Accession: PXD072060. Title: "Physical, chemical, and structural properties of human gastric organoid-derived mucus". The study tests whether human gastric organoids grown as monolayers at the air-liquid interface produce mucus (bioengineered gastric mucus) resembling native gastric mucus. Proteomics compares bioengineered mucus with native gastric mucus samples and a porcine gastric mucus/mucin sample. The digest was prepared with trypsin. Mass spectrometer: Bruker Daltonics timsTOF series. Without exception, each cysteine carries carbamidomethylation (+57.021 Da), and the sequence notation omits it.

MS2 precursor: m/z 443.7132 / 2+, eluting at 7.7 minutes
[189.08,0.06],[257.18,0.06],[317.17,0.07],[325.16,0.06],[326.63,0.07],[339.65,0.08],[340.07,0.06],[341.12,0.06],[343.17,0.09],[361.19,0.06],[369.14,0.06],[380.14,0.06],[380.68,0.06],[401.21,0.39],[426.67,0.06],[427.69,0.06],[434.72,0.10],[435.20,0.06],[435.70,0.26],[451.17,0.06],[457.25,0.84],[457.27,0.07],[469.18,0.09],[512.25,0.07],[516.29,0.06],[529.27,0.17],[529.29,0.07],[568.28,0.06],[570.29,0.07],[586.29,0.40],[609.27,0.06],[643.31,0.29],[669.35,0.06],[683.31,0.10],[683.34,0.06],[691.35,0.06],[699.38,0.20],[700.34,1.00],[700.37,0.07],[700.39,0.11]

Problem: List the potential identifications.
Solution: WGNQPER (high)

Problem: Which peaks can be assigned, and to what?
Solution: 700.34 y6, 401.21 y3, 643.31 y5, 529.27 y4, 683.31 y6-NH3, 469.18 b4-NH3, 512.25 y4-NH3, 341.12 b3-NH3, 435.20 precursor-NH3++

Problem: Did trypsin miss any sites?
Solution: Missed cleavages: none.